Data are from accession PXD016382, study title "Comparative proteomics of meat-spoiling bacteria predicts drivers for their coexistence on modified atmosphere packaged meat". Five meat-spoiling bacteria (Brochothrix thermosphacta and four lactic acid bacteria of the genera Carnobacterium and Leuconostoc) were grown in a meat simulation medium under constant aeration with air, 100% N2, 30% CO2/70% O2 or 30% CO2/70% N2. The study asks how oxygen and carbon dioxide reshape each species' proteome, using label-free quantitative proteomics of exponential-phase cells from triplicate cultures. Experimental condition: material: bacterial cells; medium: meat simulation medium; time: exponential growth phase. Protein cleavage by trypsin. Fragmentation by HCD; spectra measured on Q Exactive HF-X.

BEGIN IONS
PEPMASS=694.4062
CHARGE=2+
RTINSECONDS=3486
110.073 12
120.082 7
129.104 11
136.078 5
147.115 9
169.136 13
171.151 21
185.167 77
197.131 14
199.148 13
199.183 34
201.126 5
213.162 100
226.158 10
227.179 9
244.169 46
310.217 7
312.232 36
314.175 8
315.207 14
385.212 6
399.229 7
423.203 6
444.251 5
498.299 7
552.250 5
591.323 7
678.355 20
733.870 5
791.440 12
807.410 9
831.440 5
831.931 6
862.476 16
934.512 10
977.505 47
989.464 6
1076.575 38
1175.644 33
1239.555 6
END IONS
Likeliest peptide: LVVVDALSFEAPK
Posterior probability: 99%
Not ruled out: nothing close
Chemical formula: C65H106N14O19
Calculated monoisotopic mass: 1386.7759 Da
Mass error: +15.8 ppm
Explained intensity: 78%
Bond coverage: 11 of 12
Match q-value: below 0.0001
Fragment ions: 147.115 is y1; 244.169 is y2; 315.207 is y3; 444.251 is y4; 591.323 is y5; 678.355 is y6; 791.440 is y7; 862.476 is y8; 977.505 is y9; 1076.575 is y10; 1175.644 is y11; 213.162 is b2; 312.232 is b3; 129.104 is y1-H2O; 226.158 is y2-H2O; 185.167 is a2; 171.151 is internal VV-CO; 199.148 is internal VV; 201.126 is internal LS; 314.175 is internal VVD; 385.212 is internal VVDA; 399.229 is internal VDAL; 120.082 is imm. F